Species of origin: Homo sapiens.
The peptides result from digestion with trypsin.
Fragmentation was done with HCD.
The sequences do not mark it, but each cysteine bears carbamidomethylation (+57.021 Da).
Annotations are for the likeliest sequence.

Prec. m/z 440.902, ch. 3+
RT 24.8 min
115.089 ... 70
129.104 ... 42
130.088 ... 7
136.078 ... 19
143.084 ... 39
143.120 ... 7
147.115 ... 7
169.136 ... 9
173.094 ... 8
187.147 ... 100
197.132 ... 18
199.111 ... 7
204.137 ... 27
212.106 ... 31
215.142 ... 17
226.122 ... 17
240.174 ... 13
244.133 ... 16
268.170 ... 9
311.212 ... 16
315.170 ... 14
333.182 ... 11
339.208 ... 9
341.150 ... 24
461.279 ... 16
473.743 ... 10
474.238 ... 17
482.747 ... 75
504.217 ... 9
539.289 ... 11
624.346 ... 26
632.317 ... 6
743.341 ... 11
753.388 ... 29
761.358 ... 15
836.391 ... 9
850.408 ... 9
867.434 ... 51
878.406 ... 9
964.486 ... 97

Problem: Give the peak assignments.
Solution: 147.115 (y1), 204.137 (y2), 333.182 (y3), 461.279 (y4), 624.346 (y5), 753.388 (y6), 867.434 (y7), 964.486 (y8), 482.747 (y8²⁺), 539.289 (y9²⁺), 143.084 (b2), 244.133 (b3), 129.104 (y1-H2O), 130.088 (y1-NH3), 315.170 (y3-H2O), 850.408 (y7-NH3), 473.743 (y8-H2O²⁺), 474.238 (y8-NH3²⁺), 226.122 (b3-H2O), 339.208 (b4-H2O), 115.089 (a2), 173.094 (internal AT), 187.147 (internal TL-CO), 197.132 (internal TL-H2O), 212.106 (internal PN), 215.142 (internal TL), 341.150 (internal PNE), 504.217 (internal PNEY), 632.317 (internal PNEYK), 761.358 (internal PNEYKE), 136.078 (immonium Y)

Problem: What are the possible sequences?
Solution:
- AATLPNEYKEGK: 0.99

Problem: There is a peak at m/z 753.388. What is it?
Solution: At m/z 753.388: y6, corresponding to the last 6 residues (EYKEGK), charge 1+.

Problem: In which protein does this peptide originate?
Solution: Ral GTPase-activating protein subunit alpha-2 (RALGAPA2, Q2PPJ7), residues 1001 to 1012.

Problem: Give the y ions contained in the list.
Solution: y1, y2, y3, y4, y5, y6, y7, y8 and y9.

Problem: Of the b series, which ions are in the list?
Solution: b2 and b3.